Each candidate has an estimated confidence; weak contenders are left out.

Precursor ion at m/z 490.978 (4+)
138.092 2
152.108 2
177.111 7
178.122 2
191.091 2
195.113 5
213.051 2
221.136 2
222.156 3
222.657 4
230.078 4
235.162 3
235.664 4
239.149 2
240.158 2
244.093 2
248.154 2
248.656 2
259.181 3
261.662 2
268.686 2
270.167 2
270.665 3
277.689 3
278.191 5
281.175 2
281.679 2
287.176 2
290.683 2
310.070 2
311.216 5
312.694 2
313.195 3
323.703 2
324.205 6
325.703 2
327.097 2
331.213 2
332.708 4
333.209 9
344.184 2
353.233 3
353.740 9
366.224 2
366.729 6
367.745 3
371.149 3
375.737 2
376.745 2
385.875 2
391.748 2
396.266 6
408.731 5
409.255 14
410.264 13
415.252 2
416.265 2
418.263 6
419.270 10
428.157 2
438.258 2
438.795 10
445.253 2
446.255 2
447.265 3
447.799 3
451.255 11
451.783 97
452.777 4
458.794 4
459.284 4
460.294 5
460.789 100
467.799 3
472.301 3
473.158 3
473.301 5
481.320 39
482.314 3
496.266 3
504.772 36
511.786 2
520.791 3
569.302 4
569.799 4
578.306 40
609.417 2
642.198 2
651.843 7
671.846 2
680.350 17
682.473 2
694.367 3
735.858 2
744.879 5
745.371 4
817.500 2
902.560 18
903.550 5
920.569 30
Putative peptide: NDNEEGFFSARGHRPLD
Estimated confidence: firm, 99%
Elemental formula: C83H121N27O29
Intensity explained: 20%
Bond coverage: 8 of 16
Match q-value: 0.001
Source protein: Fibrinogen beta chain (FGB, P02675)
Taxon: Homo sapiens
Ions assigned: {"b2-NH3+": 213.051, "b2+": 230.078, "b3-NH3+": 327.097, "y3+": 344.184, "y10+++": 385.875, "b4+": 473.158, "y9-NH3++": 496.266, "y9++": 504.772, "y10-H2O++": 569.302, "y10-NH3++": 569.799, "y10++": 578.306, "b6-NH3+": 642.198, "y11++": 651.843, "y12-NH3++": 671.846, "y12++": 680.350, "y6+": 694.367, "y13-H2O++": 735.858, "y13++": 744.879}

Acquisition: The sample was obtained from Homo sapiens. Which protease was used? None; the peptides were measured undigested. Instrument | Q Exactive HF.